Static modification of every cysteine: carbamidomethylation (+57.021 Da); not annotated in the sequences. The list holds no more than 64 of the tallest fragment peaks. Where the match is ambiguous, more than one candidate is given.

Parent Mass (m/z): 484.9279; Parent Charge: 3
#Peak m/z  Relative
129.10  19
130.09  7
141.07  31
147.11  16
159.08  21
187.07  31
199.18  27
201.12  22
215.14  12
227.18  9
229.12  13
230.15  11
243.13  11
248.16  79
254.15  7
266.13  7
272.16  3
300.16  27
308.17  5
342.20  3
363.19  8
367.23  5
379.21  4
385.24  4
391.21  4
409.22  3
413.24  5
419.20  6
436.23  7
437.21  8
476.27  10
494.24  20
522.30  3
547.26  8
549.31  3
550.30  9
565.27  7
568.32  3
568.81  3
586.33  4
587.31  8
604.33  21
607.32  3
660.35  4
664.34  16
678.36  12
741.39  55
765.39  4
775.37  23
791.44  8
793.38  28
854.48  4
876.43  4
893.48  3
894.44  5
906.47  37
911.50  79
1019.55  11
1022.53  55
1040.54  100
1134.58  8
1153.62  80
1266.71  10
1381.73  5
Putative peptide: ADIIEGLHQLDTK (confident, 99%)
PTMs: none
Calculated monoisotopic mass: 1451.7620 Da
Share of listed intensity explained: 76%
Bonds covered: 12 of 12
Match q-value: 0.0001
Order not shown by the fragments: none
Assigned peaks:
y1-H2O: 129.10
y1-NH3: 130.09
y1: 147.11
a2: 159.08
b2: 187.07
internal II-CO: 199.18
internal DI-CO: 201.12
internal IE-CO: 215.14
internal II: 227.18
internal DI: 229.12
y2-H2O: 230.15
internal IE: 243.13
y2: 248.16
internal HQ: 266.13
a3: 272.16
b3: 300.16
internal GLH: 308.17
internal DII: 342.20
y3: 363.19
internal LHQ: 379.21
a4: 385.24
b4: 413.24
internal GLHQ: 436.23
internal EGLH: 437.21
y4: 476.27
internal HQLD: 494.24
y10-H2O++: 568.32
y10-NH3++: 568.81
y5-H2O: 586.33
y5: 604.33
y6: 741.39
y7: 854.48
y8-H2O: 893.48
y8: 911.50
y9-H2O: 1022.53
y9: 1040.54
y10: 1153.62
y11: 1266.71
y12: 1381.73

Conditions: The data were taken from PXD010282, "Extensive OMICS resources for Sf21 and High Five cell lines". The study's record names Spodoptera frugiperda and Trichoplusia ni. Sample conditions: strain: High Five; material: cells; extract: tryptic peptides, high pH reversed-phase prefractionated; method: MaxQuant Andromeda peak list, HCD FTMS. Protease: trypsin. These are deconvoluted peaks, so an ion of higher charge, the precursor included, can appear at its 1+ m/z.